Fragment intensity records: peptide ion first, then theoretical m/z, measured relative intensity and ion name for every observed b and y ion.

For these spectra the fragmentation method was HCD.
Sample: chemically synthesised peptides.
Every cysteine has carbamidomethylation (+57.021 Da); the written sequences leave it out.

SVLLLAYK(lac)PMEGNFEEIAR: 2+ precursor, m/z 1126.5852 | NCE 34
1) 1839.895   4.7 y15
2) 1726.811   16.5 y14
3) 1655.773   18.8 y13
4) 1492.710   18.6 y12
5) 1292.594   100.0 y11
6) 1195.541   3.9 y10
7) 1064.501   3.8 y9
8) 960.576   0.6 b8
9) 935.458   10.9 y8
10) 878.437   1.5 y7
11) 764.394   1.5 y6
12) 760.460   0.6 b7
13) 646.801   0.7 y11^2
14) 617.325   1.2 y5
15) 597.397   3.1 b6
16) 526.360   3.9 b5
17) 488.283   4.7 y4
18) 413.276   12.2 b4
19) 359.240   4.3 y3
20) 300.192   24.8 b3
21) 246.156   1.9 y2
22) 187.108   10.8 b2
23) 175.119   5.1 y1

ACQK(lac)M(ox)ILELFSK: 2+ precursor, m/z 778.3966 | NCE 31
1) 1324.718   26.4 y10
2) 1196.660   20.6 y9
3) 996.543   29.6 y8
4) 849.508   36.4 y7
5) 736.424   56.6 y6
6) 662.863   3.2 y10^2
7) 623.340   57.5 y5
8) 494.297   60.8 y4
9) 381.213   87.6 y3
10) 234.145   75.1 y2
11) 147.113   100.0 y1

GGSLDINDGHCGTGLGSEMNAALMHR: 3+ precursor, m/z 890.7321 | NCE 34
1) 1704.761   24.3 y16
2) 1544.731   15.3 y15
3) 1386.662   30.6 y13
4) 1341.549   14.2 b14
5) 1284.527   14.0 b13
6) 1216.556   87.5 y11
7) 1180.009   15.7 b24^2
8) 1178.515   23.9 y22^2
9) 1159.535   32.0 y10
10) 1121.001   16.9 y21^2
11) 1072.503   41.7 y9
12) 1064.459   25.0 y20^2
13) 949.925   20.5 y18^2
14) 943.460   71.8 y8
15) 921.414   17.0 y17^2
16) 812.420   100.0 y7
17) 698.377   56.0 y6
18) 627.340   81.6 y5
19) 556.302   49.3 y4
20) 443.218   45.2 y3
21) 430.193   37.8 b5
22) 312.178   42.5 y2
23) 202.082   47.2 b3
24) 175.119   71.3 y1

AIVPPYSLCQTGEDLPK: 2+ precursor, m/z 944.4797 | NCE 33
1) 1604.762   17.3 y14
2) 1507.710   13.6 y13
3) 1410.657   5.5 y12
4) 1247.594   7.0 y11
5) 1160.562   4.5 y10
6) 1047.478   7.7 y9
7) 802.885   100.0 y14^2
8) 759.388   3.8 y7
9) 754.359   10.1 y13^2
10) 658.341   2.5 y6
11) 478.302   2.5 b5
12) 472.277   2.7 y4
13) 357.250   7.7 y3
14) 284.197   2.6 b3
15) 244.166   44.8 y2
16) 185.128   22.0 b2
17) 147.113   12.6 y1

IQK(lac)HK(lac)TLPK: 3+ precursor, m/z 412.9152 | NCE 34
1) 995.588   1.1 y7
2) 880.489   5.1 b6
3) 795.472   15.1 y6
4) 779.441   1.3 b5
5) 658.413   15.1 y5
6) 579.325   1.5 b4
7) 562.327   1.0 y8^2
8) 498.298   7.5 y7^2
9) 458.297   8.1 y4
10) 442.266   2.3 b3
11) 440.748   2.6 b6^2
12) 398.240   12.8 y6^2
13) 357.250   7.8 y3
14) 244.166   100.0 y2
15) 242.150   4.4 b2
16) 147.113   26.1 y1